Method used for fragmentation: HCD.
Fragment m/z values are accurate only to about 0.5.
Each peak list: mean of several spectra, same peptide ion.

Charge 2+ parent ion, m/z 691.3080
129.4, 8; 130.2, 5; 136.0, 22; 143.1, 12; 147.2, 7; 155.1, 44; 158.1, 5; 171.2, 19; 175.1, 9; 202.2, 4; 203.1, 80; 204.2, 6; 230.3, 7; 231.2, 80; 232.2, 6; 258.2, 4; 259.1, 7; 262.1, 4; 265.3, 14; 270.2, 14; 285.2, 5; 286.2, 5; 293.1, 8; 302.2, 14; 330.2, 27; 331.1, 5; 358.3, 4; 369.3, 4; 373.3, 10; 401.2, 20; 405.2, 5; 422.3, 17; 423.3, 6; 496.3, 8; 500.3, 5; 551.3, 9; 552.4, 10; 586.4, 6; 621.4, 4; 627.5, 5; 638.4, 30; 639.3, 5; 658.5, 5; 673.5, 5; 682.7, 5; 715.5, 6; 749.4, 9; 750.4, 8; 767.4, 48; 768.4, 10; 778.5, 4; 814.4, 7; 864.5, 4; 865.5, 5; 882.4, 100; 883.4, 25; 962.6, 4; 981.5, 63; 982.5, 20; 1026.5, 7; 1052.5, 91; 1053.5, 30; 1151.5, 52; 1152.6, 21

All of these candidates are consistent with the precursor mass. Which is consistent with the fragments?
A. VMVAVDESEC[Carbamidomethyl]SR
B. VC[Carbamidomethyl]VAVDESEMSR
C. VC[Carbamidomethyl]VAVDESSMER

Choice A, VMVAVDESEC[Carbamidomethyl]SR. The number of matched b and y ions is 14 for A, 3 for B and 2 for C.

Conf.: 0.99
Ion assignments: y7 at 882.4; y9 at 1052.5; b2 at 231.2; a2 at 203.1; y8 at 981.5; y10 at 1151.5; y6 at 767.4; y9 iso1 at 1053.5; y5 at 638.4; b3 at 330.2; y7 iso1 at 883.4; y10 iso1 at 1152.6; b4 at 401.2; y8 iso1 at 982.5; y3 at 422.3; a3 at 302.2; y6 iso1 at 768.4; a4 at 373.3; y1 at 175.1; y4 at 551.3; y6-H2O at 749.4; b8-NH3 at 814.4; y3 iso1 at 423.3; y3-NH3 at 405.2; y5 iso1 at 639.3; y1-NH3 at 158.1; b5 at 500.3; y2 at 262.1; y7-H2O at 864.5